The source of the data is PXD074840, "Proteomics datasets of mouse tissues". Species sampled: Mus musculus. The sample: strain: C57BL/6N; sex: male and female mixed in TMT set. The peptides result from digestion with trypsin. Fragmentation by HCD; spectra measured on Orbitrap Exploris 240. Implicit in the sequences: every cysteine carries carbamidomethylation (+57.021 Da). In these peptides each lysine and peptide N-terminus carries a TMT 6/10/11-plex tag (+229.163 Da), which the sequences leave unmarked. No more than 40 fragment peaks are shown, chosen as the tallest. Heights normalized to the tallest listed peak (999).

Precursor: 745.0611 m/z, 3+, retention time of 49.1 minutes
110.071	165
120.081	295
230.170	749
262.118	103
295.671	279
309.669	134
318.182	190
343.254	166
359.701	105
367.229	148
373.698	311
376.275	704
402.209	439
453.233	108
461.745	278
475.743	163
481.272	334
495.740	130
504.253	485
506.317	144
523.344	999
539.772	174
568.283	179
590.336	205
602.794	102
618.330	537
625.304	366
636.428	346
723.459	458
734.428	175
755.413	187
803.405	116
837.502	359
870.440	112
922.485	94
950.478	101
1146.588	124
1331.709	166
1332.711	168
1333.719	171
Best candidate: HNHQGFGAGNFNSLFK
Match confidence: 99%
Modifications: only the fixed ones; Error: +0.9 ppm; Explained intensity: 78%; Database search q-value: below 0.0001; From protein: 4-hydroxyphenylpyruvate dioxygenase (Hpd, P49429); Position in protein: 354-369; Observed mass: 2232.161 Da; Stretches of unproven order: none
Assignments:
110.071 imm H
120.081 imm F
230.170 intact tag
262.118 int NF
309.669 b3++
367.229 b1+
373.698 b4++
376.275 y1+
402.209 b5++
475.743 b6++
481.272 b2+
495.740 b7-NH3++
504.253 b7++
506.317 y2-NH3+
523.344 y2+
539.772 b8++
568.283 b9++
590.336 a3+
618.330 b3+
625.304 b10++
636.428 y3+
723.459 y4+
803.405 b5+
837.502 y5+
922.485 a6+
950.478 b6+